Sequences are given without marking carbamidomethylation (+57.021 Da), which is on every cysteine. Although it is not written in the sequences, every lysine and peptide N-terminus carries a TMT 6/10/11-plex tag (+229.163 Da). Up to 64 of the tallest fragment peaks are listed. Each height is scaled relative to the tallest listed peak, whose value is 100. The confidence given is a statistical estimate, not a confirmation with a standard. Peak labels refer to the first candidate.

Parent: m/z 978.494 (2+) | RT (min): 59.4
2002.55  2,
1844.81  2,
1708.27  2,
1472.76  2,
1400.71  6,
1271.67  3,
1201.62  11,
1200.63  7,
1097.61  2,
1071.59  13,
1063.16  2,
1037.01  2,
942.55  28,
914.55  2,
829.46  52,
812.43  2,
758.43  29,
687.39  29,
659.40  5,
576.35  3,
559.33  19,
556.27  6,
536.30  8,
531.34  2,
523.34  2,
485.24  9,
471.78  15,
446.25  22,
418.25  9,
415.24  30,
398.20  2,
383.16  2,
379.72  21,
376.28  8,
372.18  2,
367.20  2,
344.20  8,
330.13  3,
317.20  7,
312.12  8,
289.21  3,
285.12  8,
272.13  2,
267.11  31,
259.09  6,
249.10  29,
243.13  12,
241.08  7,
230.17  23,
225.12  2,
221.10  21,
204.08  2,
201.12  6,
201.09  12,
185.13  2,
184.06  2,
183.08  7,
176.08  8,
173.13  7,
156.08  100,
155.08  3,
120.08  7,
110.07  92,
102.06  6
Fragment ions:
* 156.08 = y1 +H
* 285.12 = y2 +E
* 398.20 = y3 +L
* 485.24 = y4 +S
* 556.27 = y5 +A
* 317.20 = b1 +S
* 446.25 = b2 +E
* 559.33 = b3 +L
* 687.39 = b4 +Q
* 758.43 = b5 +A
* 829.46 = b6 +A
* 942.55 = b7 +L
* 1071.59 = b8 +E
* 1200.63 = b9 +E
* 1271.67 = b10 +A
* 1400.71 = b11 +E
* 267.11 = y2-H2O
* 812.43 = b6-NH3
* 289.21 = a1
* 418.25 = a2
* 531.34 = a3
* 659.40 = a4
* 914.55 = a7
* 173.13 = internal SL-CO
* 183.08 = internal EA-H2O
* 185.13 = internal AL
* 201.09 = internal EA
* 201.12 = internal SL
* 225.12 = internal EL-H2O
* 241.08 = internal EE-H2O
* 243.13 = internal EL
* 259.09 = internal EE
* 272.13 = internal AEA
* 312.12 = internal EEA-H2O
* 330.13 = internal EEA
* 372.18 = internal LEE
* 102.06 = immonium E
* 110.07 = immonium H
* 230.17 = tag ion
Interpretation: SELQAALEEAEASLEH, confident
Modifications: only the fixed ones
Calculated mass: 1954.9687 Da
Explained intensity: 75%
Backbone bonds with an ion: 15 of 15
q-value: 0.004
From protein: Myosin-1 (Myh1, Q5SX40)
Location: 1545-1560
Specificity: one end was not made by the enzyme
Order taken from the database: none

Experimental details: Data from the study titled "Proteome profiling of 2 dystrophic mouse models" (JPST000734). Source organism: Mus musculus. Sample details: strain: C57BL/6 background; material: tibialis anterior muscle; health: mixed: healthy and Duchenne muscular dystrophy models; time: 80 weeks of age; multiplexed genotypes: wild type, mdx, mdx52 (3 mice each); fraction: IEF fraction 01. Protease used: trypsin. Spectra were recorded on Q Exactive using HCD fragmentation.